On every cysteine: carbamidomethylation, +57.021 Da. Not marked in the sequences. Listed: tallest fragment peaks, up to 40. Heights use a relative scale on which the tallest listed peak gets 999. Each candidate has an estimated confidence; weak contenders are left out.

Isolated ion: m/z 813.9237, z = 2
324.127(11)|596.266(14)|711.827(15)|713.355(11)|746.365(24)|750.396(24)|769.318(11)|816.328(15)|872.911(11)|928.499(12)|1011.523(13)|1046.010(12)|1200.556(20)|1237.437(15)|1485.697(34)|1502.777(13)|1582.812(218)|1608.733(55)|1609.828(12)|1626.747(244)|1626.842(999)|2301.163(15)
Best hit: [+26.0157]-TRLEADEVAAQLER, probability 0.35
Observed mass: 1625.833 Da
Explained peaks: 750.40 = y13++, 1011.52 = b9, 1626.84 = precursor

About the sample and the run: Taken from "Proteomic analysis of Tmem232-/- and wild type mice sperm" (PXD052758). Sample species: Mus musculus. Experimental condition: material: sperm from caudal epididymis; time: 8 weeks old; multiplexed genotypes: Tmem232 knockout and wild type. Proteolytic enzyme: trypsin. The peptides were measured on timsTOF Pro. Peaks come from MaxQuant's processed lists, in which most multiply charged fragments are given as 1+.